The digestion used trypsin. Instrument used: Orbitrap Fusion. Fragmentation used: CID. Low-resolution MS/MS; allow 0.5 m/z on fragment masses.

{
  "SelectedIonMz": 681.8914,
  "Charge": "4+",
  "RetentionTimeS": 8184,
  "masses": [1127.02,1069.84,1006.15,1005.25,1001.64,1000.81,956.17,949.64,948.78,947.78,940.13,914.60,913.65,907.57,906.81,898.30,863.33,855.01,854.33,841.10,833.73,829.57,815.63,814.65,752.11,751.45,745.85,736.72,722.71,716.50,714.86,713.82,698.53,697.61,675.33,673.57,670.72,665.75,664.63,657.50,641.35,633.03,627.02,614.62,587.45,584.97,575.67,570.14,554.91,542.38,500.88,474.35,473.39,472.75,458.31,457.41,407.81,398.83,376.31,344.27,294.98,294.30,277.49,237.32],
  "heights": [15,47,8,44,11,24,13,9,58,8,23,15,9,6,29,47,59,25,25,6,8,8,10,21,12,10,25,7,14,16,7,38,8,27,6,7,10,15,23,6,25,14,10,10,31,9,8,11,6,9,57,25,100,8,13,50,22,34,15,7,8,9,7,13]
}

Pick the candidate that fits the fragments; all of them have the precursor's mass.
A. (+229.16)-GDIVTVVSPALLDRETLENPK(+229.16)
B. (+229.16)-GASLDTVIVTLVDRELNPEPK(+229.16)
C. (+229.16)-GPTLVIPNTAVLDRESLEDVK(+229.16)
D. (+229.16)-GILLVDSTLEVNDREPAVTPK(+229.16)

A
Ion types: b and y; matched: 24 for A, 8 for B, 4 for C and 7 for D.

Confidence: 99%
Assigned peaks: {"y1": 376.31, "y2": 473.39, "y2^2": 237.32, "y3": 587.45, "y3^2": 294.30, "y4": 716.50, "y5": 829.57, "y10^2": 722.71, "y13^2": 863.33, "y14^2": 906.81, "y15^2": 956.17, "b7": 913.65, "b7^2": 457.41, "b8": 1000.81, "b8^2": 500.88, "b10^2": 584.97, "b11^2": 641.35, "b14^2": 833.73, "b15^2": 898.30, "b16^2": 948.78, "b17^2": 1005.25, "b18^2": 1069.84, "b19^2": 1127.02, "y12^2 or b6": 814.65, "y2 13C": 474.35, "b8 13C": 1001.64}